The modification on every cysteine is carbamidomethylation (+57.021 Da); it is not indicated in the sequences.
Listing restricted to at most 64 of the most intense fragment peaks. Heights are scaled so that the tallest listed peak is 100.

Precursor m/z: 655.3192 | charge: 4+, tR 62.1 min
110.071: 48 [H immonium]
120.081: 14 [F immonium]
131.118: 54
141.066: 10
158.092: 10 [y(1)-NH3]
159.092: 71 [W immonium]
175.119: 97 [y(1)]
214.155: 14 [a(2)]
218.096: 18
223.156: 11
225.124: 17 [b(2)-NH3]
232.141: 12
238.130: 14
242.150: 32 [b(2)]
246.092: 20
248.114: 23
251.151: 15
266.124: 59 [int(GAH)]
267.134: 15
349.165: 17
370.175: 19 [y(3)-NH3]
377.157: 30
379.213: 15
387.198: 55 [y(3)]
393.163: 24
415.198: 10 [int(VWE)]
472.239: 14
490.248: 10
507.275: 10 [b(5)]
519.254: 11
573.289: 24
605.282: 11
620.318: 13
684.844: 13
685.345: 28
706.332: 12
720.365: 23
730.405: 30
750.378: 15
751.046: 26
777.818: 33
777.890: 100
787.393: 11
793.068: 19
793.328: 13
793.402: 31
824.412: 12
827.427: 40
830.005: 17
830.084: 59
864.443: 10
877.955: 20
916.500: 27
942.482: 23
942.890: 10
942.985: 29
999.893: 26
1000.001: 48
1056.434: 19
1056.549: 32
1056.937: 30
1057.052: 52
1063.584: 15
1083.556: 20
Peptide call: LQGAHLDETVWERPHEFWPDR
Confidence: 90%
Modifications: none; Elemental formula: C119H168N34O34; Calculated mass: 2617.2462 Da; Intensity explained: 27%; Cleavages seen: 4 of 20; Organism: Homo sapiens

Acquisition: The analysed material came from Homo sapiens. Recorded for this sample: clinical group: histologically normal; time: adult; material: adrenal gland; extract: SDS-PAGE gel protein fractionation; method: gel fractionation, LTQ Orbitrap Elite; fraction: 14. The method of fragmentation was HCD.